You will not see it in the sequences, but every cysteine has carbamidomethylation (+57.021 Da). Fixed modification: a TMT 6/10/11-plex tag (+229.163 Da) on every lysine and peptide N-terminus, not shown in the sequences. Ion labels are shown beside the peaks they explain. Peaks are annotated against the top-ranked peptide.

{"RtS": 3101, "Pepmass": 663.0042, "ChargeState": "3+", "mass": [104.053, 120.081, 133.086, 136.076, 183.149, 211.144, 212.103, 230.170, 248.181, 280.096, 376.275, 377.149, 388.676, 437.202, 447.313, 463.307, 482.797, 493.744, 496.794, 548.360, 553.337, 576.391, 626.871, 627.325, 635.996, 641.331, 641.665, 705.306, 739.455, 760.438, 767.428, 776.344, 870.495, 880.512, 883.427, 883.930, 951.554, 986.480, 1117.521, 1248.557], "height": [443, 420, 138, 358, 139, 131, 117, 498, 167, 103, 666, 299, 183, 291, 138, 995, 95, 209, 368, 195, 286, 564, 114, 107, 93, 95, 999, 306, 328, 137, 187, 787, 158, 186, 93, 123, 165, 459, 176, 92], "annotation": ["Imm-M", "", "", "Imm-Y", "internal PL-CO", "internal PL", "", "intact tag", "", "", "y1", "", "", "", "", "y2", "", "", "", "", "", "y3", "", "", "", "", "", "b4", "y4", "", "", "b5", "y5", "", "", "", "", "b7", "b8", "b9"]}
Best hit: CDAEAPLMMYISK - confident
Molecular formula: C81[13C]8H145N17[15N]2O25S3; Error: -6.2 ppm; Bond coverage: 8 of 12; Neutral mass: 1985.991 Da; Cleavage: one end was not made by the enzyme; Residues whose order the peaks leave open: C1-E4, P6-L7

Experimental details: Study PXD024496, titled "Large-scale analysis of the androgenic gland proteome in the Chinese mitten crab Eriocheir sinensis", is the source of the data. organism=Eriocheir sinensis. Sample details: material: androgenic gland. Peptides were produced with trypsin as the protease. Note that the data were acquired on Q Exactive HF with HCD fragmentation.